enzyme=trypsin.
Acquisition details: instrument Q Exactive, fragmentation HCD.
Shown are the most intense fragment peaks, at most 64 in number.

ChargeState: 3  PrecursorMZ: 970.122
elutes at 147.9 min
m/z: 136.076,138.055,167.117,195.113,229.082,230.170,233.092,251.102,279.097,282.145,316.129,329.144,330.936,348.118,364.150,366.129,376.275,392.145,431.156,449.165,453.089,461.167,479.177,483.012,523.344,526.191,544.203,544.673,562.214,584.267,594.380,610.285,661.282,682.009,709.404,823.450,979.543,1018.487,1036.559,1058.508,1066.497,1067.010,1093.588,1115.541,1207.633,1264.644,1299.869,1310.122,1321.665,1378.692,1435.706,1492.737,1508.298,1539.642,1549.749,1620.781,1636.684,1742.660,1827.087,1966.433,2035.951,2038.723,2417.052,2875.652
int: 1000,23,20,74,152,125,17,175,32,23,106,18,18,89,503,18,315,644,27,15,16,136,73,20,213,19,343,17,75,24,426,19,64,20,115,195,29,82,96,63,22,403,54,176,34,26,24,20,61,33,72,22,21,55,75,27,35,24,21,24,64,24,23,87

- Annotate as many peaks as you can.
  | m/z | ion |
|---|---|
| 136.08 | imm Y |
| 392.15 | b(3) |
| 364.15 | a(3) |
| 594.38 | y(3) |
| 1067.01 | y(24) 2+ |
| 376.28 | y(1) |
| 523.34 | y(2) |
| 823.45 | y(5) |
| 1115.54 | y(25) 2+ |
| 251.10 | int. YS |
| 229.08 | b(2) |
| 461.17 | b(4)-H2O |
| 230.17 | whole tag |
| 709.40 | y(4) |
| 1036.56 | y(8) |
| 348.12 | int. DYS-H2O |
| 1018.49 | y(23) 2+ |
| 562.21 | b(5)-H2O |
| 1549.75 | y(17) |
| 195.11 | int. PP |
| 479.18 | b(4) |
| 1435.71 | y(15) |
| 2035.95 | y(23) |
| 661.28 | b(6)-H2O |
| 1058.51 | y(24)-NH3 2+ |
| 1321.67 | y(13) |
| 1093.59 | y(9) |
| 1207.63 | y(11) |
| 1378.69 | y(14) |
| 279.10 | int. DY |
| 979.54 | y(7) |
| 1620.78 | y(18) |
| 1264.64 | y(12) |
| 282.15 | int. PPS |
| 1492.74 | y(16) |
| 167.12 | int. PP-CO |
| 329.14 | int. VND |
| 366.13 | int. DYS |
| 233.09 | int. YS-H2O |

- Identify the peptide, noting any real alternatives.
  [Acetyl]-ADYSTVPPPSSGSAGGGGGGGGGGGVNDAFK[TMT6plex] - 99%

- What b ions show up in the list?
  b2, b3 and b4.